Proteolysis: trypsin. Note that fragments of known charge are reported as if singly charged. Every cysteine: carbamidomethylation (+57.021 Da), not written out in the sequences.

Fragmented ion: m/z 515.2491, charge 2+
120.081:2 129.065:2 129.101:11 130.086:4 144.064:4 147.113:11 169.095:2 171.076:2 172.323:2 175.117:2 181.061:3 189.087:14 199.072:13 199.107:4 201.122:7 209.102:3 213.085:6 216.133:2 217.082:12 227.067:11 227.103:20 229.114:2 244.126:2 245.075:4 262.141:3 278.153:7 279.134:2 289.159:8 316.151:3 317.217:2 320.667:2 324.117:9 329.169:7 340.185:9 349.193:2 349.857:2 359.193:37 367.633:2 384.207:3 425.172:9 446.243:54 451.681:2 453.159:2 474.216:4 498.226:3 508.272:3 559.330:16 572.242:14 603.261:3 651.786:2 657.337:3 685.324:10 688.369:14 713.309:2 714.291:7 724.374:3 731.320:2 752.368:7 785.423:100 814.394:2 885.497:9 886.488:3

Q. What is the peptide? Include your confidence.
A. EDPEIPAMK [99%]

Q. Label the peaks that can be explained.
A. 147.113 is y1, 278.153 is y2, 349.193 is y3, 446.243 is y4, 559.330 is y5, 688.369 is y6, 785.423 is y7, 245.075 is b2, 129.101 is y1-H2O, 130.086 is y1-NH3, 384.207 is y7-H2O^2, 227.067 is b2-H2O, 324.117 is b3-H2O, 453.159 is b4-H2O, 217.082 is a2, 169.095 is PA internal, 199.107 is PE-CO internal, 213.085 is DP internal, 227.103 is PE internal, 340.185 is PEI internal